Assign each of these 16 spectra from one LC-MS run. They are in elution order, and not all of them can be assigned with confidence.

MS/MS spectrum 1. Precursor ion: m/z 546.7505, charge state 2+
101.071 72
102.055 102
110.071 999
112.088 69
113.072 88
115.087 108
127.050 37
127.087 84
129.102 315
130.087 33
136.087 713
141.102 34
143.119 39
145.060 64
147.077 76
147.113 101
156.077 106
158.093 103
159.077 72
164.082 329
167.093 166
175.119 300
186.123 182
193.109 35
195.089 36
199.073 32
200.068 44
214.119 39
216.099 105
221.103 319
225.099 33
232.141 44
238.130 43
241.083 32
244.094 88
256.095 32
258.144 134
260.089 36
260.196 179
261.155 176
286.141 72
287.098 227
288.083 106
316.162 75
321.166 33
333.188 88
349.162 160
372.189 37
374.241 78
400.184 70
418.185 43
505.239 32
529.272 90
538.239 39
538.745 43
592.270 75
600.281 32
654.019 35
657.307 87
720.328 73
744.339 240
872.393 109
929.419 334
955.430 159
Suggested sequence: [Delta:H(2)C(2)]-HGQSGSSGHGR, very likely, 90%
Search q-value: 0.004
Peak annotations: 101.071 [Imm-Q], 110.071 [Imm-H], 112.088 [Imm-R-NH3], 127.050 [internal SG-H2O], 136.087 [a1], 145.060 [internal SG], 158.093 [y1-NH3], 164.082 [b1], 167.093 [internal GH-CO], 175.119 [y1], 193.109 [a2], 195.089 [internal GH], 216.099 [internal QS], 221.103 [b2], 232.141 [y2], 321.166 [a3], 349.162 [b3], 418.185 [b4-H2O], 538.239 [precursor-NH3^2], 538.745 [precursor-NH3^2+i], 600.281 [y6], 657.307 [y7], 744.339 [y8], 872.393 [y9], 929.419 [y10]

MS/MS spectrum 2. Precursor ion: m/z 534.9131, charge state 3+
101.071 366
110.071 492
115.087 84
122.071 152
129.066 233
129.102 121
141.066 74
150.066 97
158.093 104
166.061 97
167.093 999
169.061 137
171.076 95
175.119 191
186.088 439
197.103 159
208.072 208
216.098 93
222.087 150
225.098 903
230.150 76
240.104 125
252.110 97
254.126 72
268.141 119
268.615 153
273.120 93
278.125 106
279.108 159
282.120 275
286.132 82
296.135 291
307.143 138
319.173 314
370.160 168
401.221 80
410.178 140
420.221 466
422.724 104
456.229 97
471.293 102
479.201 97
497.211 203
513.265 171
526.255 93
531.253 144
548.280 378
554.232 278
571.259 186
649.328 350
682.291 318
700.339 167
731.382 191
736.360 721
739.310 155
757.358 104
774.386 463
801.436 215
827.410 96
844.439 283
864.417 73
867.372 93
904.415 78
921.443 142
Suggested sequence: [Carbamidomethyl]-HSQSGQGQSTQTGSR, toss-up, 40% / H[Carbamidomethyl]SQSGQGQSTQTGSR, long shot, 30% / another sequence or form, long shot, 30%
The peaks do not settle the modification site.
Peak annotations, assuming the first: 101.071 [Imm-Q], 110.071 [Imm-H], 158.093 [y1-NH3], 167.093 [a1], 175.119 [y1], 186.088 [internal GQ], 216.098 [internal SQ], 240.104 [b4-H2O^2], 254.126 [a2], 268.615 [b5-H2O^2], 273.120 [internal QSG], 282.120 [b2], 319.173 [y3], 370.160 [b7^2], 410.178 [b3], 420.221 [y4], 479.201 [b4-H2O], 497.211 [b4], 531.253 [y5-NH3], 548.280 [y5], 554.232 [b5], 649.328 [y6], 682.291 [b6], 736.360 [y7], 739.310 [b7], 864.417 [y8], 867.372 [b8], 904.415 [y9-NH3], 921.443 [y9]

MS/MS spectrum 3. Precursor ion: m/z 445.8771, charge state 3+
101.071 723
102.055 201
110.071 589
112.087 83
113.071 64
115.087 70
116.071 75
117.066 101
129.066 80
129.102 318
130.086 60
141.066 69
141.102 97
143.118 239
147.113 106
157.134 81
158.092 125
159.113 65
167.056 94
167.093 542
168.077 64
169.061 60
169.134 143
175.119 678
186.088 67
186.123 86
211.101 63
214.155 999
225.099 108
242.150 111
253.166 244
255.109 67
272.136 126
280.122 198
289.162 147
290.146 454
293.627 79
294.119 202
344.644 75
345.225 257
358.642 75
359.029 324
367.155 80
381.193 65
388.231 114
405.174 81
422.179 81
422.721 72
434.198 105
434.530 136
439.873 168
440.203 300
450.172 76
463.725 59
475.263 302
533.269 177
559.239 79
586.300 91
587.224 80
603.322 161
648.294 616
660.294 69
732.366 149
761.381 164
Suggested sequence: QGSHH[Carbamidomethyl]EQSVNR, toss-up, 55% / QGSH[Carbamidomethyl]HEQSVNR, long shot, 20% / another sequence or form, long shot, 25%
The peaks do not settle the modification site.
Peak annotations, assuming the first: 101.071 [a1], 102.055 [Imm-E], 110.071 [Imm-H], 112.087 [Imm-R-NH3], 158.092 [a2], 168.077 [b2-H2O], 169.061 [b2-NH3], 175.119 [y1], 186.088 [b2], 255.109 [b3-H2O], 272.136 [y2-NH3], 289.162 [y2], 293.627 [b5-H2O^2], 294.119 [b5-NH3^2], 358.642 [b6-NH3^2], 367.155 [b6^2], 388.231 [y3], 422.179 [b7-H2O^2], 439.873 [precursor-H2O^3], 440.203 [precursor-NH3^3], 463.725 [y7^2], 475.263 [y4], 586.300 [y5-NH3], 603.322 [y5], 732.366 [y6]

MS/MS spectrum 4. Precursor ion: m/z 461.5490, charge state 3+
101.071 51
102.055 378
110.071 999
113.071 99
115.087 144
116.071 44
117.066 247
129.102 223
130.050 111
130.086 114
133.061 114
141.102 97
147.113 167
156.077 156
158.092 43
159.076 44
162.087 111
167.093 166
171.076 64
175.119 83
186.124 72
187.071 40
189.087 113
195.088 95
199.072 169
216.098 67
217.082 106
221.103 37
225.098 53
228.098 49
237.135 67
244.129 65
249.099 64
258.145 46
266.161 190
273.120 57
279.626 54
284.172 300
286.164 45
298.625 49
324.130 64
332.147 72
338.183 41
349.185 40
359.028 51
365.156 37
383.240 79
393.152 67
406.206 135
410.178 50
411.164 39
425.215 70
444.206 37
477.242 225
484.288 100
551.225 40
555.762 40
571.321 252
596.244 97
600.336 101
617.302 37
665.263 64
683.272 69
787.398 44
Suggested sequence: [Carbamidomethyl]-SQHGESESTVHK, toss-up, 55% / SQH[Carbamidomethyl]GESESTVHK, long shot, 15% / another sequence or form, long shot, 30%
The peaks do not settle the modification site.
Peak annotations, assuming the first: 101.071 [Imm-Q], 102.055 [Imm-E], 110.071 [Imm-H], 117.066 [a1], 129.102 [y1-H2O], 130.086 [y1-NH3], 147.113 [y1], 159.076 [internal GE-CO], 167.093 [internal HG-CO], 171.076 [internal ST-H2O], 187.071 [internal GE], 189.087 [internal ST], 195.088 [internal HG], 199.072 [internal ES-H2O], 217.082 [internal ES], 225.098 [b4-H2O^2], 237.135 [internal VH], 266.161 [y2-H2O], 273.120 [b2], 284.172 [y2], 286.164 [y5^2], 298.625 [b5^2], 324.130 [internal HGE], 338.183 [internal TVH], 383.240 [y3], 393.152 [b3-NH3], 410.178 [b3], 411.164 [internal HGES], 425.215 [internal STVH], 484.288 [y4], 555.762 [y10^2], 571.321 [y5], 596.244 [b5], 665.263 [b6-H2O], 683.272 [b6], 787.398 [y7]

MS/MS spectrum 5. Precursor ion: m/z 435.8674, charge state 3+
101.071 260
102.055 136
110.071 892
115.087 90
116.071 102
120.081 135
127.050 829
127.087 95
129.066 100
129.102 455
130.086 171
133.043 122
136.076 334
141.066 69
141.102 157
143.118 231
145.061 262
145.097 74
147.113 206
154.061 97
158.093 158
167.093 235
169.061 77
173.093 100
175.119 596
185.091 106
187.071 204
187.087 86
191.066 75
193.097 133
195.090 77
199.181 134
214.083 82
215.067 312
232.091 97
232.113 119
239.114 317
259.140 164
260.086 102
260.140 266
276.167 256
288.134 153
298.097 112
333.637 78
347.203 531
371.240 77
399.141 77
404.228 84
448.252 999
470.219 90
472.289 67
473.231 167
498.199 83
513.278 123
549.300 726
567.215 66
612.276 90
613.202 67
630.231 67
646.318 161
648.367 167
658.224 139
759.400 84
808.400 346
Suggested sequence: [Carbamidomethyl]-DSTHC[Carbamidomethyl]VTTATR, likely, 70% / another sequence or form, long shot, 30%
Peak annotations: 110.071 [Imm-H], 133.043 [Imm-C(cam)], 145.061 [a1], 145.097 [internal TA-CO], 158.093 [y1-NH3], 173.093 [internal TA], 175.119 [y1], 232.091 [a2], 239.114 [internal TH], 259.140 [y2-NH3], 260.086 [b2], 276.167 [y2], 298.097 [internal HC[Carbamidomethyl]], 347.203 [y3], 399.141 [internal THC[Carbamidomethyl]], 448.252 [y4], 473.231 [y8^2], 498.199 [b4], 549.300 [y5], 630.231 [a5], 648.367 [y6], 658.224 [b5], 808.400 [y7]

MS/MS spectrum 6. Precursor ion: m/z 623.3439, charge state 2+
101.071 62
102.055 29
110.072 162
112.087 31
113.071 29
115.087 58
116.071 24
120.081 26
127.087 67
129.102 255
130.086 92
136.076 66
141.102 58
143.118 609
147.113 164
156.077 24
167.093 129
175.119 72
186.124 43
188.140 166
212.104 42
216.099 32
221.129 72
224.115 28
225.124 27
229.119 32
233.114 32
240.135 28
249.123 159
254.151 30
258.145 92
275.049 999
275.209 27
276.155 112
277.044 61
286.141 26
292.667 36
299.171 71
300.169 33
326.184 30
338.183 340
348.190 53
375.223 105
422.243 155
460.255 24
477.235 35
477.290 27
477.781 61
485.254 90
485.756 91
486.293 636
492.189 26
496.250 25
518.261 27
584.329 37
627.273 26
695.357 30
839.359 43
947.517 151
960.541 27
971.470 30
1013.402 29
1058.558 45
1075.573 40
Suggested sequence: [Carbamidomethyl]-LQSQTENLKK, toss-up, 40% / another sequence or form, toss-up, 60%
Peak annotations: 101.071 [Imm-Q], 102.055 [Imm-E], 129.102 [y1-H2O], 130.086 [y1-NH3], 143.118 [a1], 147.113 [y1], 275.209 [y2], 299.171 [b2], 496.250 [b4-H2O], 947.517 [y8], 971.470 [b8], 1058.558 [y9-NH3], 1075.573 [y9]

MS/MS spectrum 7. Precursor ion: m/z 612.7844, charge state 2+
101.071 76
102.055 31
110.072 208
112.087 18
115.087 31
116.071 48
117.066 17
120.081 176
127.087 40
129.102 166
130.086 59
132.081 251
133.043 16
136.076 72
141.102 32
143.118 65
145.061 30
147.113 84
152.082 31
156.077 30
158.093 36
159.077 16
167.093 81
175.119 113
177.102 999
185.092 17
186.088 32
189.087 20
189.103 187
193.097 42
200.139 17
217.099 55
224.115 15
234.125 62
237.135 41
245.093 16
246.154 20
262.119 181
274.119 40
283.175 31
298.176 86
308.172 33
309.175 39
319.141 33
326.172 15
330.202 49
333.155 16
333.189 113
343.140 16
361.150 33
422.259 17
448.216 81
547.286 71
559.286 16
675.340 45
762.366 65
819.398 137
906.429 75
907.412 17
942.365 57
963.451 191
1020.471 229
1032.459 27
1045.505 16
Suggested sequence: [Carbamidomethyl]-FGGSGSQVDSAR, very likely, 85% / another sequence or form, long shot, 15%
Molecular formula: C49H77N17O20 | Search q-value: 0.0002
Peak annotations: 101.071 [Imm-Q], 112.087 [Imm-R-NH3], 117.066 [internal GS-CO], 120.081 [Imm-F], 145.061 [internal GS], 158.093 [y1-NH3], 159.077 [internal SA], 175.119 [y1], 177.102 [a1], 234.125 [a2], 246.154 [y2], 262.119 [b2], 319.141 [b3], 333.189 [y3], 448.216 [y4], 547.286 [y5], 675.340 [y6], 819.398 [y8], 906.429 [y9], 963.451 [y10], 1020.471 [y11]

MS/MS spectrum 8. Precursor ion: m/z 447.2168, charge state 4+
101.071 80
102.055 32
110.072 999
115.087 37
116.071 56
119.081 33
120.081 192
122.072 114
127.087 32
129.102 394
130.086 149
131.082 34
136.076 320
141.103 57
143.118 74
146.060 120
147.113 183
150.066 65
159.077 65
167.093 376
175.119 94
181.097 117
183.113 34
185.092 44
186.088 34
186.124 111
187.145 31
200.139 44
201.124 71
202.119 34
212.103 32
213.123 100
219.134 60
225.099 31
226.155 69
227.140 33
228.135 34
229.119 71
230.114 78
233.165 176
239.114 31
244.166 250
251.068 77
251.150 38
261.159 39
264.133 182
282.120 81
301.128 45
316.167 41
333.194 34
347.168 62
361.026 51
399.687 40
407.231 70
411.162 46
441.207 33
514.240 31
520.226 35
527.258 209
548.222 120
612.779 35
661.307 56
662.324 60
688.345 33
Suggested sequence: [Carbamidomethyl]-HSEHIHTQAGSHYPK, toss-up, 50% / H[Carbamidomethyl]SEHIHTQAGSHYPK, long shot, 20% / another sequence or form, long shot, 30%
The peaks do not settle the modification site.
Peak annotations, assuming the first: 101.071 [Imm-Q], 102.055 [Imm-E], 110.072 [Imm-H], 129.102 [y1-H2O], 130.086 [y1-NH3], 136.076 [Imm-Y], 147.113 [y1], 167.093 [a1], 202.119 [internal TQ-CO], 212.103 [internal TQ-H2O], 225.099 [internal SH], 226.155 [y2-H2O], 227.140 [y2-NH3], 230.114 [internal TQ], 239.114 [internal HT], 244.166 [y2], 251.150 [internal HI], 264.133 [y4-NH3^2], 282.120 [b2], 301.128 [internal HY], 316.167 [y5^2], 399.687 [b6^2], 407.231 [y3], 411.162 [b3], 441.207 [b7-H2O^2], 514.240 [b8^2], 520.226 [a4], 527.258 [y4-NH3], 548.222 [b4], 612.779 [b11-H2O^2], 661.307 [b5], 688.345 [y6]

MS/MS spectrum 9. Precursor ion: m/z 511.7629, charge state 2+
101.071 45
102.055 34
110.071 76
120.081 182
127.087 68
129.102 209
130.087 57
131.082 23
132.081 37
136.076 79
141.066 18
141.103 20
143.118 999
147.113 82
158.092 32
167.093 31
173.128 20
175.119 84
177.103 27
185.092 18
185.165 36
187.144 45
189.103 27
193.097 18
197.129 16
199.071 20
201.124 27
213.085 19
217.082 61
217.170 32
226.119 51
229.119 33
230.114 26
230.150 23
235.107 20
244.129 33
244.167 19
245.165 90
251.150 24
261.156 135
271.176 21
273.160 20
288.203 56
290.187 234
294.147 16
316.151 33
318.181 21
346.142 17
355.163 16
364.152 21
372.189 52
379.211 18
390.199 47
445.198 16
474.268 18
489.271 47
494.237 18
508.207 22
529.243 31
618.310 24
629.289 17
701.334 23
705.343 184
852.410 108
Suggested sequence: [Carbamidomethyl]-LFSEVENK, very likely, 90%
Molecular formula: C45H71N11O16 | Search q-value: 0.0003
Peak annotations: 102.055 [Imm-E], 120.081 [Imm-F], 129.102 [y1-H2O], 130.087 [y1-NH3], 143.118 [a1], 147.113 [y1], 199.071 [internal SE-H2O], 201.124 [internal EV-CO], 217.082 [internal SE], 229.119 [internal EV], 235.107 [internal FS], 244.129 [y2-NH3], 261.156 [y2], 290.187 [a2], 316.151 [internal SEV], 318.181 [b2], 346.142 [internal FSE-H2O], 364.152 [internal FSE], 372.189 [y3-H2O], 390.199 [y3], 489.271 [y4], 618.310 [y5], 705.343 [y6], 852.410 [y7]

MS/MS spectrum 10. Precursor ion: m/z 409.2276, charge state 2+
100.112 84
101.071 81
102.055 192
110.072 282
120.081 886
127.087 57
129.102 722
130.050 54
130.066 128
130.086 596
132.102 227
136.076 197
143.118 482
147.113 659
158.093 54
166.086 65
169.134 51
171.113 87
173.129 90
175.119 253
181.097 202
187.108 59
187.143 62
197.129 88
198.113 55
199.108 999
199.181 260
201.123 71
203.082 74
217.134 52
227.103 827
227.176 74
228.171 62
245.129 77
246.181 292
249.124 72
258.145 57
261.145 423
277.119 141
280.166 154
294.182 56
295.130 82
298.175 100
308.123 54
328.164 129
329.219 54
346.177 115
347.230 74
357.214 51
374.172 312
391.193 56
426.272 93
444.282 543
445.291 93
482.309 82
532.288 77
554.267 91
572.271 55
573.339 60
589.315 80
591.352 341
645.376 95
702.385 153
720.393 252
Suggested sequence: PEFPTVK, near certain, 99%
Molecular formula: C39H60N8O11 | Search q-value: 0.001
Peak annotations: 102.055 [Imm-E], 120.081 [Imm-F], 129.102 [y1-H2O], 130.086 [y1-NH3], 147.113 [y1], 173.129 [internal TV-CO], 199.108 [a2], 201.123 [internal TV], 217.134 [internal FP-CO], 227.103 [b2], 228.171 [y2-H2O], 245.129 [internal FP], 246.181 [y2], 249.124 [internal EF-CO], 277.119 [internal EF], 280.166 [internal PTV-H2O], 298.175 [internal PTV], 329.219 [y3-H2O], 346.177 [a3], 347.230 [y3], 374.172 [b3], 426.272 [y4-H2O], 444.282 [y4], 554.267 [b5-H2O], 572.271 [b5], 573.339 [y5-H2O], 591.352 [y5], 702.385 [y6-H2O], 720.393 [y6]

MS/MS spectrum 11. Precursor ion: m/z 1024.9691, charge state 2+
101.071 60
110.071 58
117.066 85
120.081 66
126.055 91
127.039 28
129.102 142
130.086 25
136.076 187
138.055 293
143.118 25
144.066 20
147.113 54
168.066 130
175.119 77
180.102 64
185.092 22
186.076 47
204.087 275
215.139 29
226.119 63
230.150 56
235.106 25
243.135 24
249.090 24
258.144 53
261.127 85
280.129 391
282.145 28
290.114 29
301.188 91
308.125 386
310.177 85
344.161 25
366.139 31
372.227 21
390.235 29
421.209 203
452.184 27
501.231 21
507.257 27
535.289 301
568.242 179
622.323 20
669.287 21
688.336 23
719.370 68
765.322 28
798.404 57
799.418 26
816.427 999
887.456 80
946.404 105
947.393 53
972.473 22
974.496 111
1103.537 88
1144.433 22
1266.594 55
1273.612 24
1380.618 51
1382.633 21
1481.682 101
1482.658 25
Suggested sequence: [Carbamidomethyl]-SYLM[Oxidation]TNYESAPPSPQYK, likely, 75% / another sequence or form, long shot, 25%
Peak annotations: 101.071 [Imm-Q], 117.066 [a1], 129.102 [y1-H2O], 130.086 [y1-NH3], 136.076 [Imm-Y], 147.113 [y1], 185.092 [internal PS], 226.119 [internal PQ], 249.090 [internal M[Oxidation]T], 261.127 [internal LM[Oxidation]], 280.129 [a2], 282.145 [internal PPS], 290.114 [b2-H2O], 308.125 [b2], 310.177 [y2], 421.209 [b3], 507.257 [internal PPSPQ], 535.289 [y4], 568.242 [b4], 622.323 [y5], 669.287 [b5], 719.370 [y6], 765.322 [b6-H2O], 798.404 [y7-H2O], 816.427 [y7], 887.456 [y8], 946.404 [b7], 974.496 [y9], 1103.537 [y10], 1266.594 [y11], 1380.618 [y12], 1481.682 [y13]

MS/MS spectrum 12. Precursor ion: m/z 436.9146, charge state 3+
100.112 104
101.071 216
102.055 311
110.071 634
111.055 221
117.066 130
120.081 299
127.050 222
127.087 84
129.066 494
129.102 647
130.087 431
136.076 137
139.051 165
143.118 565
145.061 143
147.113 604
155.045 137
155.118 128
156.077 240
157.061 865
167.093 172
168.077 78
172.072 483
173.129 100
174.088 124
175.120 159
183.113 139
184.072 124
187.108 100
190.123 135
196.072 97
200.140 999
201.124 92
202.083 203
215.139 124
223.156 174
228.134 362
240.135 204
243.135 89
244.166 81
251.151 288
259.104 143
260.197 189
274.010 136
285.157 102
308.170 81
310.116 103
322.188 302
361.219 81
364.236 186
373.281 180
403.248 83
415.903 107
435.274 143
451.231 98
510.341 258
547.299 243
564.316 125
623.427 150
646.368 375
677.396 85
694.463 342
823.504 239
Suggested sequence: [Carbamidomethyl]-GSGNLEAIHIIK, toss-up, 60% / another sequence or form, toss-up, 40%
Peak annotations: 102.055 [Imm-E], 110.071 [Imm-H], 129.102 [y1-H2O], 130.087 [y1-NH3], 147.113 [y1], 174.088 [a2], 184.072 [b2-H2O], 202.083 [b2], 259.104 [b3], 260.197 [y2], 285.157 [internal GNL], 322.188 [internal AIH], 364.236 [internal IHI], 373.281 [y3], 403.248 [y7-H2O^2], 435.274 [internal AIHI], 451.231 [internal EAIH], 510.341 [y4], 623.427 [y5], 694.463 [y6], 823.504 [y7]

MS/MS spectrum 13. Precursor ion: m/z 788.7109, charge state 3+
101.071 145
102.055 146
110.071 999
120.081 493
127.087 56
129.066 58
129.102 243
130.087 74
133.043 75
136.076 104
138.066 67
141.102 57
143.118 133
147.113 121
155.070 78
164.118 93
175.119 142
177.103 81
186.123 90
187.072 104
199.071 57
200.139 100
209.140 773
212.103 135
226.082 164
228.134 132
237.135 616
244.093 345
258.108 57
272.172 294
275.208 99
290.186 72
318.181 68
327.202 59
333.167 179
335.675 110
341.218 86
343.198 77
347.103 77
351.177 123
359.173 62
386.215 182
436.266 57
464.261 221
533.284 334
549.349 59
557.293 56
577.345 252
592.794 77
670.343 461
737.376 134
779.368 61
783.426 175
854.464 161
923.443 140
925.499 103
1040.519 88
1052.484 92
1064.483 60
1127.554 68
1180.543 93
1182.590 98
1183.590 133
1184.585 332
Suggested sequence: HVNLLC[Carbamidomethyl]GEEQGSDAALHFNPR, near certain, 99%
Molecular formula: C100H154N32O33S | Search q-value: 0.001
Peak annotations: 101.071 [Imm-Q], 102.055 [Imm-E], 110.071 [Imm-H], 120.081 [Imm-F], 133.043 [Imm-C(cam)], 175.119 [y1], 187.072 [internal GE], 200.139 [internal NL-CO], 209.140 [a2], 212.103 [internal NP], 228.134 [internal NL], 237.135 [b2], 258.108 [internal EQ], 272.172 [y2], 327.202 [internal VNL], 333.167 [b3-H2O], 335.675 [y5^2], 341.218 [internal NLL], 347.103 [internal C[Carbamidomethyl]GE], 351.177 [b3], 359.173 [internal FNP], 386.215 [y3], 436.266 [a4], 464.261 [b4], 533.284 [y4], 549.349 [a5], 577.345 [b5], 592.794 [y11^2], 670.343 [y5], 737.376 [b6], 783.426 [y6], 854.464 [y7], 923.443 [b8], 925.499 [y8], 1040.519 [y9], 1052.484 [b9], 1127.554 [y10], 1180.543 [b10], 1184.585 [y11]

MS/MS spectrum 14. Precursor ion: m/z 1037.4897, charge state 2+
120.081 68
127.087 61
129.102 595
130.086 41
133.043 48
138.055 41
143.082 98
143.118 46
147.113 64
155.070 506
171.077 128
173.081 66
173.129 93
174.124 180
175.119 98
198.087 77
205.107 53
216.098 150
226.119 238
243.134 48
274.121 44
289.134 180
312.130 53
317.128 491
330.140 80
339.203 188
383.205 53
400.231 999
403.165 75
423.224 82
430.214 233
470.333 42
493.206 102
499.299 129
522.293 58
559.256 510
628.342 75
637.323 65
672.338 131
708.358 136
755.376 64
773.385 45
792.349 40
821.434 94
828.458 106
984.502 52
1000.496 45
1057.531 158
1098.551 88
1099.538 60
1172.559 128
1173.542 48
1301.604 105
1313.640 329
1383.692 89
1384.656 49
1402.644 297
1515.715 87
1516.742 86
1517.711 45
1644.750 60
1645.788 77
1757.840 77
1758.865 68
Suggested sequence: [Carbamidomethyl]-VC[Carbamidomethyl]LEITEDGGDSIEVPGAR, very likely, 90%
Molecular formula: C85H140N24O34S | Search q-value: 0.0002
Peak annotations: 129.102 [a1], 133.043 [Imm-C(cam)], 175.119 [y1], 226.119 [internal PGA], 243.134 [internal LE], 274.121 [internal C[Carbamidomethyl]L], 289.134 [a2], 317.128 [b2], 383.205 [y4-NH3], 400.231 [y4], 403.165 [internal C[Carbamidomethyl]LE], 430.214 [b3], 499.299 [y5], 559.256 [b4], 628.342 [y6], 672.338 [b5], 755.376 [b6-H2O], 773.385 [b6], 828.458 [y8], 1000.496 [y10], 1057.531 [y11], 1172.559 [y12], 1301.604 [y13], 1384.656 [y14-H2O], 1402.644 [y14], 1515.715 [y15], 1644.750 [y16], 1757.840 [y17]

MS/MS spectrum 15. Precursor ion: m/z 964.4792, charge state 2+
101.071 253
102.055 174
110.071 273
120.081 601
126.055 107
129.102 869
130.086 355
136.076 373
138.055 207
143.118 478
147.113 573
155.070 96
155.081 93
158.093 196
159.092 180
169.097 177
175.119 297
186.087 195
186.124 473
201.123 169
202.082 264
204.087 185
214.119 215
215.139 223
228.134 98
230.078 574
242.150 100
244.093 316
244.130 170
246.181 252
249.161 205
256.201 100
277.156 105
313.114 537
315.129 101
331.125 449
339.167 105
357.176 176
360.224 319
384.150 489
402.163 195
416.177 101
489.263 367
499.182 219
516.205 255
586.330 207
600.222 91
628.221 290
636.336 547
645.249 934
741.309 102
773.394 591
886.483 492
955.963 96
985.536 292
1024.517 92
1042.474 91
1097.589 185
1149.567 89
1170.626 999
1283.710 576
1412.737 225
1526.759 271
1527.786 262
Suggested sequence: [Carbamidomethyl]-GDTANEIGQVLHFENVK, likely, 70% / another sequence or form, long shot, 30%
Peak annotations: 101.071 [Imm-Q], 102.055 [Imm-E], 110.071 [Imm-H], 120.081 [Imm-F], 129.102 [y1-H2O], 130.086 [y1-NH3], 147.113 [y1], 158.093 [internal AN-CO], 186.087 [internal AN], 186.124 [internal NV-CO], 202.082 [a2], 214.119 [internal NV], 228.134 [internal QV], 230.078 [b2], 244.093 [internal NE], 246.181 [y2], 313.114 [b3-H2O], 315.129 [internal ANE], 331.125 [b3], 339.167 [internal NEI-H2O], 357.176 [internal NEI], 360.224 [y3], 384.150 [b4-H2O], 402.163 [b4], 416.177 [internal TANE], 489.263 [y4], 499.182 [b5-NH3], 516.205 [b5], 628.221 [b6-NH3], 636.336 [y5], 645.249 [b6], 741.309 [b7-NH3], 773.394 [y6], 886.483 [y7], 955.963 [precursor-NH3^2], 985.536 [y8], 1042.474 [b10], 1170.626 [y10], 1283.710 [y11], 1412.737 [y12]

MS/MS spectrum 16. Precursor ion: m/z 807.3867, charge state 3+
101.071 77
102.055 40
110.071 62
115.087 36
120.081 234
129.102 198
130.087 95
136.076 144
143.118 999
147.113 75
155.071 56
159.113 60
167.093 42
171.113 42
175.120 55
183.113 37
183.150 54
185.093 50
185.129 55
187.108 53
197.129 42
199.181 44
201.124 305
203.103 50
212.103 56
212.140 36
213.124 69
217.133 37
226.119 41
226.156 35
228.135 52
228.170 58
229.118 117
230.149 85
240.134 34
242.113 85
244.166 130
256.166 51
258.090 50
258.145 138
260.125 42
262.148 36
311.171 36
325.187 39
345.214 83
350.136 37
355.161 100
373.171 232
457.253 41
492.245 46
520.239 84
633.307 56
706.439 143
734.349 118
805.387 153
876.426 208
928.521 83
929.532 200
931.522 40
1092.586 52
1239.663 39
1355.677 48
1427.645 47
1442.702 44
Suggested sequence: DLNTFLH[Carbamidomethyl]EPFSSVAATC[Carbamidomethyl]QTPK, long shot, 25% / [Carbamidomethyl]-DLNTFLHEPFSSVAATC[Carbamidomethyl]QTPK, long shot, 5% / another sequence or form, likely, 70%
The peaks do not settle the modification site.
Peak annotations, assuming the first: 101.071 [Imm-Q], 102.055 [Imm-E], 110.071 [Imm-H], 120.081 [Imm-F], 129.102 [y1-H2O], 130.087 [y1-NH3], 147.113 [y1], 201.124 [a2], 226.156 [y2-H2O], 228.135 [y4-H2O^2], 229.118 [b2], 240.134 [internal SVA-H2O], 244.166 [y2], 258.145 [internal SVA], 345.214 [y3], 633.307 [y5], 734.349 [y6], 805.387 [y7], 876.426 [y8]

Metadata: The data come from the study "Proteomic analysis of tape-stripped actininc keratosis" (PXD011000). The specimen is from Homo sapiens. Sample conditions: material: skin stratum corneum (tape strip); clinical group: actinic keratosis lesion. The digesting enzyme was trypsin. Tandem mass spectra were obtained on Q Exactive by means of HCD fragmentation.